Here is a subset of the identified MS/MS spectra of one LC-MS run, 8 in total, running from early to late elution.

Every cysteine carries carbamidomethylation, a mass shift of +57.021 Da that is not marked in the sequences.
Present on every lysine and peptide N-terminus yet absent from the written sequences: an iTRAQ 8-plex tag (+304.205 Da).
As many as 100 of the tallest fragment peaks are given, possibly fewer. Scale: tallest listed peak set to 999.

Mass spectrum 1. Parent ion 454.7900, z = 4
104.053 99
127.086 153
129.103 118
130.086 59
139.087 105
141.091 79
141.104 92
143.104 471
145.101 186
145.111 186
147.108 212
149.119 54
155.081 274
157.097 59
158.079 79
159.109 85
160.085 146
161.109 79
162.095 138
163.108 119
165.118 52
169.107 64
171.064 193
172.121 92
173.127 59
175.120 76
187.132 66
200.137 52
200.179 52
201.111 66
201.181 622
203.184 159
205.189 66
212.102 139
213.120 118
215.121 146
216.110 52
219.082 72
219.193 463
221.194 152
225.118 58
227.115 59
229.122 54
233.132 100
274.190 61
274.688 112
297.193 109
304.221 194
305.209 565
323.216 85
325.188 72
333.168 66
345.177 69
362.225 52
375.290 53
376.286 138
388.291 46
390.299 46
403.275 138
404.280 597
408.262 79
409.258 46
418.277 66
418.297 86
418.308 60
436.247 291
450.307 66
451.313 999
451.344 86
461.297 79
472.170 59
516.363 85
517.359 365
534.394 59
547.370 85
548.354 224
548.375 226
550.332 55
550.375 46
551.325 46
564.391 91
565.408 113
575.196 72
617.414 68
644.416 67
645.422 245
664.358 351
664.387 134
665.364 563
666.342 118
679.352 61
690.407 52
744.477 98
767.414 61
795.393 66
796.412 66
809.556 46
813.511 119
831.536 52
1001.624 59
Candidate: VLQVSIGPGLPK
Match confidence: confident, 99%
Chemical formula: C70[13C]14H146N20[15N]2O21
Calculated mass: 1815.1443 Da
Precursor error: -7.4 ppm
Backbone bonds with an ion: 8 of 11
Taxon: Mus musculus
Observed mass: 1815.131 Da
Residues whose order the peaks leave open: I6-G7, P8-L10
Annotated peaks:
m/z 451.31: y1
m/z 404.28: b1
m/z 305.21: tag ion
m/z 517.36: b2
m/z 645.42: b3
m/z 548.38: y2
m/z 212.10: int. GPG
m/z 376.29: a1
m/z 813.51: b5-H2O
m/z 274.69: y2++
m/z 744.48: b4
m/z 408.26: y5++
m/z 325.19: int. IGPG
m/z 617.41: a3
m/z 644.42: y3-NH3
m/z 1001.62: b7
m/z 831.54: b5

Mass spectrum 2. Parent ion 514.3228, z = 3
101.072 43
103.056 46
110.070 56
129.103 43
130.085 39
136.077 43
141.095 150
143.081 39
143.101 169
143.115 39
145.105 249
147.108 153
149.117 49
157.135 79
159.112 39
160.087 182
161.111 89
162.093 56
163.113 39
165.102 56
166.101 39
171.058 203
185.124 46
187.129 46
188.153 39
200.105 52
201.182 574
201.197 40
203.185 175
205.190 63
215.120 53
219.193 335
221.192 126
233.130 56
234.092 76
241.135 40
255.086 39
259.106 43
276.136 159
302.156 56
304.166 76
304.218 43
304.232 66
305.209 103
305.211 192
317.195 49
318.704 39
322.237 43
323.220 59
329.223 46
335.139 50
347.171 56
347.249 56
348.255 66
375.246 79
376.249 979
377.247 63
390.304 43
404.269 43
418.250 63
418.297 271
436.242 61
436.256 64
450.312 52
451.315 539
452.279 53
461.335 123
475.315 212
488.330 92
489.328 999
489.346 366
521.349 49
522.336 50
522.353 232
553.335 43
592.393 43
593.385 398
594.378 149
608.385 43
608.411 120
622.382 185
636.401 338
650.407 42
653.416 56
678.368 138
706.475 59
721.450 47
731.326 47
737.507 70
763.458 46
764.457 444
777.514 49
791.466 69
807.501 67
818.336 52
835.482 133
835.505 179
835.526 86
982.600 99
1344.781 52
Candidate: AIFQAIAAK
Match confidence: confident, 99%
Chemical formula: C58[13C]14H121N17[15N]2O17
Calculated mass: 1539.9598 Da
Precursor error: -8.6 ppm
Backbone bonds with an ion: 8 of 8
Taxon: Mus musculus
Observed mass: 1539.947 Da
Residues whose order the peaks leave open: none
Annotated peaks:
m/z 489.33: b2
m/z 376.25: b1
m/z 451.32: y1
m/z 764.46: b4
m/z 593.39: y3
m/z 636.40: b3
m/z 522.35: y2
m/z 305.21: tag ion
m/z 835.51: b5
m/z 461.34: a2
m/z 608.41: a3
m/z 807.50: a5
m/z 348.26: a1
m/z 706.48: y4
m/z 347.17: int. FQA
m/z 777.51: y5

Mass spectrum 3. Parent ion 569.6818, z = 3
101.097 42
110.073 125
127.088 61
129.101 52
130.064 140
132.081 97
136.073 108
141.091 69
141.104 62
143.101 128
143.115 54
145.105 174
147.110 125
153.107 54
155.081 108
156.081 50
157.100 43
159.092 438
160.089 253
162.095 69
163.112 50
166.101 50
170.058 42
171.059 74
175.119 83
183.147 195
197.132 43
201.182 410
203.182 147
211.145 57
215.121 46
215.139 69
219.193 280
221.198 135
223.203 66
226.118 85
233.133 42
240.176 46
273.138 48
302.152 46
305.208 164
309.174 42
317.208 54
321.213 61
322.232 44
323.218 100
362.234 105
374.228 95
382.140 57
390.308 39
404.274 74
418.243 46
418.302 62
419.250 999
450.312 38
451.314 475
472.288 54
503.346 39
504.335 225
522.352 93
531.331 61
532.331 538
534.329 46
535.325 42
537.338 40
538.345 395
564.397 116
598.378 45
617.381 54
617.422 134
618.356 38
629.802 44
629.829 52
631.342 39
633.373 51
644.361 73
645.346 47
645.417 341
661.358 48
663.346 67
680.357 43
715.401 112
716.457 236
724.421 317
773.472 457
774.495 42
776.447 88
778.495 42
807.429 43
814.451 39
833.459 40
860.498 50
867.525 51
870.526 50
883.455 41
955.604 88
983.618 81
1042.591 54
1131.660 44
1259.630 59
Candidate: NLLAGPIWSK
Match confidence: confident, 99%
Chemical formula: C66[13C]14H131N19[15N]2O19
Calculated mass: 1706.0340 Da
Precursor error: -6.1 ppm
Backbone bonds with an ion: 9 of 9
Taxon: Mus musculus
Observed mass: 1706.024 Da
Residues whose order the peaks leave open: none
Annotated peaks:
m/z 419.25: b1
m/z 532.33: b2
m/z 451.31: y1
m/z 773.47: b5
m/z 159.09: immonium W
m/z 538.35: y2
m/z 645.42: b3
m/z 724.42: y3
m/z 716.46: b4
m/z 504.34: a2
m/z 305.21: tag ion
m/z 617.42: a3
m/z 155.08: int. GP
m/z 226.12: int. AGP
m/z 983.62: b7
m/z 870.53: b6

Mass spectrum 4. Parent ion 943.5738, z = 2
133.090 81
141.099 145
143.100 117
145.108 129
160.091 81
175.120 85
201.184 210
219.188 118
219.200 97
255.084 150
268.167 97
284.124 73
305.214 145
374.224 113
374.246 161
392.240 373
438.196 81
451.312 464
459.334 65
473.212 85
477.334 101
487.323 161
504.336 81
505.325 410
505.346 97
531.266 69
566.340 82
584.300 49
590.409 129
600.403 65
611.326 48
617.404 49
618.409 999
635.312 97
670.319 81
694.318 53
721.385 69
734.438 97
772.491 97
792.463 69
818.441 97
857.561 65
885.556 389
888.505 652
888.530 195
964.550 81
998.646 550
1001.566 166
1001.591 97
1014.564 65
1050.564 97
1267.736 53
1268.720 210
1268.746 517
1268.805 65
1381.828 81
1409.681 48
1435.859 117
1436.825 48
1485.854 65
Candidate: SLLPGLLPGPADK
Match confidence: confident, 99%
Chemical formula: C73[13C]14H148N20[15N]2O23
Calculated mass: 1885.1498 Da
Precursor error: -8.9 ppm
Backbone bonds with an ion: 9 of 12
Taxon: Mus musculus
Observed mass: 1885.133 Da
Residues whose order the peaks leave open: P4-G5, P8-G9, P10-A11
Annotated peaks:
m/z 618.41: b3
m/z 888.51: y6
m/z 998.65: b7
m/z 1268.75: y10
m/z 451.31: y1
m/z 505.33: b2
m/z 885.56: b6
m/z 392.24: b1
m/z 487.32: b2-H2O
m/z 590.41: a3
m/z 1435.86: b12
m/z 477.33: a2
m/z 1001.59: y7
m/z 772.49: b5
m/z 734.44: y4
m/z 566.34: y2
m/z 438.20: int. PGPAD
m/z 1381.83: y11
m/z 284.12: int. PAD
m/z 600.40: b3-H2O

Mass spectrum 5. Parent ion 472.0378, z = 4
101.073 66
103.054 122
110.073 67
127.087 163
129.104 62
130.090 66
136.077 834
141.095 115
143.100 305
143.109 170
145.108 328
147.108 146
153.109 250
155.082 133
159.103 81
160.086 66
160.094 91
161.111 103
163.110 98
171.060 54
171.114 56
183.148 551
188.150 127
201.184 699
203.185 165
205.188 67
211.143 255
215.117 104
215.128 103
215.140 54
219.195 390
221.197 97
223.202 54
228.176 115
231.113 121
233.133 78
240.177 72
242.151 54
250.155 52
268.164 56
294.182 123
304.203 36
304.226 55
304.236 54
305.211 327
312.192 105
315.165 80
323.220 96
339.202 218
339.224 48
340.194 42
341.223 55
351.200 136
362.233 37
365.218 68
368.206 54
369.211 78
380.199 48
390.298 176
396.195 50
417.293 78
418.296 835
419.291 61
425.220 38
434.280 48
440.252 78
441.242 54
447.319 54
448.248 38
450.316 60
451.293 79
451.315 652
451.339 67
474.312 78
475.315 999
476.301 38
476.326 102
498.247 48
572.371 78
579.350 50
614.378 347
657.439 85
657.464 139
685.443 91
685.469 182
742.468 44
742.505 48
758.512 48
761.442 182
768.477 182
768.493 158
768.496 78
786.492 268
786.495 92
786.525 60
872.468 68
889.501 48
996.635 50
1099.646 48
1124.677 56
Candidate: IGPITPLQFYK
Match confidence: confident, 99%
Chemical formula: C77[13C]14H145N19[15N]2O21
Calculated mass: 1884.1334 Da
Precursor error: -6.0 ppm
Backbone bonds with an ion: 9 of 10
Taxon: Mus musculus
Observed mass: 1884.122 Da
Residues whose order the peaks leave open: P6-L7
Annotated peaks:
m/z 475.32: b2
m/z 418.30: b1
m/z 136.08: immonium Y
m/z 451.32: y1
m/z 614.38: y2
m/z 305.21: tag ion
m/z 339.20: int. PLQ
m/z 761.44: y3
m/z 390.30: a1
m/z 768.49: b5-H2O
m/z 294.18: int. PIT-H2O
m/z 312.19: int. PIT
m/z 786.50: b5
m/z 685.44: b4
m/z 369.21: int. GPIT
m/z 572.37: b3
m/z 872.47: y4-NH3
m/z 268.16: int. GPI
m/z 1124.68: b8
m/z 447.32: a2
m/z 996.64: b7
m/z 889.50: y4
m/z 1099.65: y6

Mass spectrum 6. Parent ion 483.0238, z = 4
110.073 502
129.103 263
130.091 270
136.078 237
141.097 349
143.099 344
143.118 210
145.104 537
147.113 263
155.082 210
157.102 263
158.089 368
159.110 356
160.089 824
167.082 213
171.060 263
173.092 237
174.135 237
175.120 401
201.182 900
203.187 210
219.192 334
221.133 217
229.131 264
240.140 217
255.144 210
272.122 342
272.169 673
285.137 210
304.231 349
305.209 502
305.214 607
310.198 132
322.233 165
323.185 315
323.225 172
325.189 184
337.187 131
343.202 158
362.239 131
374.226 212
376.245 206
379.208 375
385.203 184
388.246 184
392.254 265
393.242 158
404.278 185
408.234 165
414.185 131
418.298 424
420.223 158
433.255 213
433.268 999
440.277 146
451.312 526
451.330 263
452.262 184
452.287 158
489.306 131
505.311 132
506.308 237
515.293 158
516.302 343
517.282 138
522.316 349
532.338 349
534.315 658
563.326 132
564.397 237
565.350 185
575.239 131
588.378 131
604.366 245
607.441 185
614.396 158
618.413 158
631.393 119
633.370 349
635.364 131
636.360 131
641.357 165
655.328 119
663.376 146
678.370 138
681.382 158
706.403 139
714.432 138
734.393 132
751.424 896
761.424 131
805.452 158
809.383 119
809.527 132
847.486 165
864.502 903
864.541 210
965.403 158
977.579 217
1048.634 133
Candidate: QTFEAAILTQLHPR
Match confidence: confident, 99%
Chemical formula: C80[13C]7H141N24[15N]O24
Calculated mass: 1928.0786 Da
Precursor error: -6.5 ppm
Backbone bonds with an ion: 10 of 13
Taxon: Mus musculus
Observed mass: 1928.066 Da
Residues whose order the peaks leave open: E4-A5, T9-Q10, L11-H12
Annotated peaks:
m/z 433.27: b1
m/z 864.50: y7
m/z 751.42: y6
m/z 272.17: y2
m/z 534.32: b2
m/z 305.21: tag ion
m/z 110.07: immonium H
m/z 175.12: y1
m/z 379.21: int. QLH
m/z 522.32: y4
m/z 516.30: b2-H2O
m/z 272.12: int. EAA
m/z 977.58: y8
m/z 255.14: y2-NH3
m/z 847.49: y7-NH3
m/z 681.38: b3
m/z 663.38: b3-H2O
m/z 1048.63: y9
m/z 734.39: y6-NH3
m/z 489.31: y8++

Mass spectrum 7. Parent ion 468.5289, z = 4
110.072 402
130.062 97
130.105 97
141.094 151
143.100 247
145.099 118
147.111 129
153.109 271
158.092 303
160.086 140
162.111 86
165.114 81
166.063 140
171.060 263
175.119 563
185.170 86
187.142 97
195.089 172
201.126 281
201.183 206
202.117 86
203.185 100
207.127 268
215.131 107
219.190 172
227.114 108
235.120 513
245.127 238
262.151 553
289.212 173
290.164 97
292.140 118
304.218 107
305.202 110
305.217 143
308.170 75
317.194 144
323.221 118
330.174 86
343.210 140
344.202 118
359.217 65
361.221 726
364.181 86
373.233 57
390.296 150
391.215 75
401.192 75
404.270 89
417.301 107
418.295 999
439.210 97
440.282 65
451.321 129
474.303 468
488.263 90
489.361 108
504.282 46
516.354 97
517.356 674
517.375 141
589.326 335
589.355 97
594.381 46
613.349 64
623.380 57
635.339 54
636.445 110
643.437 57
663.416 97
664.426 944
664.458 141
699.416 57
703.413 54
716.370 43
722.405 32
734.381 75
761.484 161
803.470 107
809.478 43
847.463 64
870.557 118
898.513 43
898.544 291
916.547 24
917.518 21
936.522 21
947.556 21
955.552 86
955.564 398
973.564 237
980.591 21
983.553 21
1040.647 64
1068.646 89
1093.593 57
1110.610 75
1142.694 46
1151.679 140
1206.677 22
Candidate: IVFPHGITLDLVSR
Match confidence: confident, 99%
Chemical formula: C80[13C]7H143N22[15N]O22
Calculated mass: 1870.0983 Da
Precursor error: -6.3 ppm
Backbone bonds with an ion: 11 of 13
Taxon: Mus musculus
Observed mass: 1870.086 Da
Residues whose order the peaks leave open: V2-F3, T8-L9
Annotated peaks:
m/z 418.30: b1
m/z 664.43: b3
m/z 361.22: y3
m/z 175.12: y1
m/z 262.15: y2
m/z 235.12: int. PH
m/z 474.30: y4
m/z 110.07: immonium H
m/z 955.56: b6
m/z 589.33: y5
m/z 158.09: y1-NH3
m/z 898.54: b5
m/z 245.13: y2-NH3
m/z 973.56: y9
m/z 195.09: int. HG
m/z 761.48: b4
m/z 390.30: a1
m/z 343.21: y3-H2O
m/z 1151.68: b8-H2O
m/z 292.14: int. PHG
m/z 636.45: a3
m/z 803.47: y7
m/z 439.21: int. FPHG
m/z 1068.65: b7
m/z 955.55: y9-H2O
m/z 308.17: int. HGI
m/z 1110.61: y10
m/z 1040.65: a7
m/z 1093.59: y10-NH3
m/z 916.55: y8

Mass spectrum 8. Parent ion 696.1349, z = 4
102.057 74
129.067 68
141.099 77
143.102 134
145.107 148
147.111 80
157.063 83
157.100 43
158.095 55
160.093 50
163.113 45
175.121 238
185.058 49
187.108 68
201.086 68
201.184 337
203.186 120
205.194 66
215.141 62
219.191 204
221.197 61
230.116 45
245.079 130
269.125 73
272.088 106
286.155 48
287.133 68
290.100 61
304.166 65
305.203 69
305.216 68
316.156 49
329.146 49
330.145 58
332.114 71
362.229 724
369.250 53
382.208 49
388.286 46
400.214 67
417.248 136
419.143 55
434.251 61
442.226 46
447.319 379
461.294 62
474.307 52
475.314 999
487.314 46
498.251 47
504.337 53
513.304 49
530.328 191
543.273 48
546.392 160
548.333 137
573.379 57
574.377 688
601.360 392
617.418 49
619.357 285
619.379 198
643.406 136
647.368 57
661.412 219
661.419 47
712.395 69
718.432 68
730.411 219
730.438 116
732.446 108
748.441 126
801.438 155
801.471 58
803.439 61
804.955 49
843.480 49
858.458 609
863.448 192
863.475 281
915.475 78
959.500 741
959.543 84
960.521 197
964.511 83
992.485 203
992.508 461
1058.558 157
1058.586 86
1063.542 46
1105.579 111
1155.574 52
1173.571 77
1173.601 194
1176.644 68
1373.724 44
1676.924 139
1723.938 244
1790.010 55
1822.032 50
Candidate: GLVSSDELAKDVTGAEALLER
Match confidence: confident, 99%
Chemical formula: C106[13C]14H205N31[15N]2O41
Calculated mass: 2780.5381 Da
Precursor error: -9.9 ppm
Backbone bonds with an ion: 20 of 20
Taxon: Mus musculus
Observed mass: 2780.510 Da
Residues whose order the peaks leave open: none
Annotated peaks:
m/z 475.31: b2
m/z 959.50: y9
m/z 362.23: b1
m/z 574.38: b3
m/z 858.46: y8
m/z 992.51: b7
m/z 601.36: y5
m/z 447.32: a2
m/z 863.48: b6
m/z 1723.94: b11
m/z 175.12: y1
m/z 730.41: y6
m/z 1173.60: y11
m/z 530.33: y4
m/z 546.39: a3
m/z 801.44: y7
m/z 1676.92: y13
m/z 417.25: y3
m/z 643.41: b4-H2O
m/z 748.44: b5
m/z 730.44: b5-H2O
m/z 1105.58: b8
m/z 732.45: int. LAKD
m/z 1058.59: y10
m/z 964.51: a7
m/z 712.40: y6-H2O
m/z 1176.64: b9
m/z 718.43: int. AKDV
m/z 287.13: y2-NH3
m/z 201.09: int. AE
m/z 400.21: y3-NH3
m/z 304.17: y2
m/z 803.44: y12++
m/z 158.10: y1-NH3
m/z 1790.01: y14
m/z 504.34: int. AK
m/z 1155.57: y11-H2O
m/z 513.30: y4-NH3
m/z 804.96: b10++
m/z 286.16: y2-H2O
m/z 661.42: b4

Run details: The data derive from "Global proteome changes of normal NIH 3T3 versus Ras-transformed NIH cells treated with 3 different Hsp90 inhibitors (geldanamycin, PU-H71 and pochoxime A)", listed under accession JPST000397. Source species: Mus musculus. Sample details: material: cultured fibroblast cells; time: 24 h treatment; medium: DMEM with 10% fetal bovine serum; mixed in run: normal NIH-3T3 and Ras-transformed NIH-3T3 cells treated with vehicle (DMSO), geldanamycin, PU-H71 or pochoxime A. Protease used: trypsin. Instrument of acquisition: TripleTOF 5600.